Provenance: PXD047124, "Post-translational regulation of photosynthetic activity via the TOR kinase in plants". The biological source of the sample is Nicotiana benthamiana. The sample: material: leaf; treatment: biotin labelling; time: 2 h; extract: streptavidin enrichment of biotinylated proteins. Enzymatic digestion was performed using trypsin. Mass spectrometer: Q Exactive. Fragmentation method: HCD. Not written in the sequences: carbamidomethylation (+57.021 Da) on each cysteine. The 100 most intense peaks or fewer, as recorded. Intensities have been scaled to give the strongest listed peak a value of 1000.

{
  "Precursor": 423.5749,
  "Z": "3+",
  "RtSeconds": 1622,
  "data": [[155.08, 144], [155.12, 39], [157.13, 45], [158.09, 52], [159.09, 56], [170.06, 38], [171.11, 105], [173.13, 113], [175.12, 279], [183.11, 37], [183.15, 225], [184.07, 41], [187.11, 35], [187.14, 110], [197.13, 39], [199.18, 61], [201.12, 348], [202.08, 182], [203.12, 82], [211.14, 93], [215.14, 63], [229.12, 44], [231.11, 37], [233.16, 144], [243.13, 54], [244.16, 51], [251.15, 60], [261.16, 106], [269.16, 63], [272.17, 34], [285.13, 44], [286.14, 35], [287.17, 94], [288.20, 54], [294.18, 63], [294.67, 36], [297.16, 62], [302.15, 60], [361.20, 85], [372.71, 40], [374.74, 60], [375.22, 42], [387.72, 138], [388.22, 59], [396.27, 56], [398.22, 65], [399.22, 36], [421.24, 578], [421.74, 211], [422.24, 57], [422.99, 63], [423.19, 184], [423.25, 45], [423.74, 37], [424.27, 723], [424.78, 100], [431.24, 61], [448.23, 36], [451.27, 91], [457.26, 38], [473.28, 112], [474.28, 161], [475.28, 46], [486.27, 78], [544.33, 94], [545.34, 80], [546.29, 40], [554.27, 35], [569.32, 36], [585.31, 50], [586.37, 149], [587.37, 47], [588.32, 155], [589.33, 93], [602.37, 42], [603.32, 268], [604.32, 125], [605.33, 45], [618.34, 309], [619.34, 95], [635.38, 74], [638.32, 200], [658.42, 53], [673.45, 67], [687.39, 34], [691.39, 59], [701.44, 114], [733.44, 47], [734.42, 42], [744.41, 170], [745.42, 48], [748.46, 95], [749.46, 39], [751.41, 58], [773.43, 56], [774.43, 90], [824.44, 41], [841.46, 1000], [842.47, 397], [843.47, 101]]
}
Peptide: IGGSLPGVHYIR
Conf.: 0.99
Could also be: none close
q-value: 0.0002; Precursor neutral mass: 1267.703 Da; Stretches of unproven order: I1-G2, G3-L5
Annotated peaks: 175.12 (y1) | 288.20 (y2) | 451.27 (y3) | 588.32 (y4) | 294.67 (y4²⁺) | 687.39 (y5) | 744.41 (y6) | 372.71 (y6²⁺) | 841.46 (y7) | 421.24 (y7²⁺) | 171.11 (b2) | 158.09 (y1-NH3) | 824.44 (y7-NH3) | 297.16 (b4-H2O) | 184.07 (internal GGS-H2O) | 202.08 (internal GGS) | 554.27 (internal PGVHY) | 421.74 (y7²⁺ 13C) | 422.24 (y7²⁺ 13C2) | 589.33 (y4 13C) | 745.42 (y6 13C) | 842.47 (y7 13C) | 843.47 (y7 13C2)